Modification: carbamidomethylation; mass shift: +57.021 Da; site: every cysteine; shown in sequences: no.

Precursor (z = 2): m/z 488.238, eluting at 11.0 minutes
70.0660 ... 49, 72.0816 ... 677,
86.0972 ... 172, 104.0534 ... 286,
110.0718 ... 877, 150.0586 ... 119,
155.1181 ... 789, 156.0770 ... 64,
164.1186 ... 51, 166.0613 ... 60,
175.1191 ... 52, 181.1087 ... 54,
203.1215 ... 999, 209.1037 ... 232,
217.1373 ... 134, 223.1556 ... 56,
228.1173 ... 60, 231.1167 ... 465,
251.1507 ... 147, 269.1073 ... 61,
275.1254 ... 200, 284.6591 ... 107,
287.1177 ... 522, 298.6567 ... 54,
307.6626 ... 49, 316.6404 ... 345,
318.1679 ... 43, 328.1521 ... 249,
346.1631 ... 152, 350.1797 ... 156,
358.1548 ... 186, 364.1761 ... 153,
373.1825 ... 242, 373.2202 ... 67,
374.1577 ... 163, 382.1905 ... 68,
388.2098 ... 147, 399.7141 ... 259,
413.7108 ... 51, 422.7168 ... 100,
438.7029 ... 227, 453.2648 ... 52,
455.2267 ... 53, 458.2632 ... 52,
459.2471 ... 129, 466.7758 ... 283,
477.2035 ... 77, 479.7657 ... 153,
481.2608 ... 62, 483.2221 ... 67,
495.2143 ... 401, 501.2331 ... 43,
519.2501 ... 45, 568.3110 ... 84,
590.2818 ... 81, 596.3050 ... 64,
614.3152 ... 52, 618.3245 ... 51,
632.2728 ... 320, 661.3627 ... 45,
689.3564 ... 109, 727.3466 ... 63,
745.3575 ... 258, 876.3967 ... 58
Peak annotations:
150.06  y1 +M
287.12  y2 +H
358.15  y3 +A
495.21  y4 +H
632.27  y5 +H
316.64  y5^2
745.36  y6 +L
373.18  y6^2
876.40  y7 +M
438.70  y7^2
231.12  b2 +VM
481.26  b4 +LH
618.32  b5 +H
689.36  b6 +A
413.71  b7^2 +H
269.11  y2-18
477.20  y4-18
203.12  a2
453.26  a4
661.36  a6
181.11  int(HA-28)
209.10  int(HA)
223.16  int(LH-28)
251.15  int(LH)
275.13  int(HH)
346.16  int(HHA)
382.19  int(MLH)
388.21  int(LHH)
459.25  int(LHHA)
483.22  int(HHAH)
519.25  int(MLHH)
72.08  immonium V
86.10  immonium L/I
104.05  immonium M
110.07  immonium H
Putative peptide: VMLHHAHM
Confidence in the match: 99%
Modifications: none
Elemental formula: C42H66N14O9S2
Theoretical neutral mass: 974.4579 Da
Intensity explained: 69%
Bond coverage: 7 of 7
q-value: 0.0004
Protein match: Putative ABC-type transport system, ATPase and permease component (NITINOP_0489, A0A0S4KQ57)
Protein's organism: Candidatus Nitrospira
Precursor neutral mass: 974.461 Da

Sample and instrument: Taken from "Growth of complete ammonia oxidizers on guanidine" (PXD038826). Sample: Candidatus Nitrospira inopinata. Peptides were generated by digestion with trypsin. For these measurements the instrument was Q Exactive HF and fragmentation was done by HCD.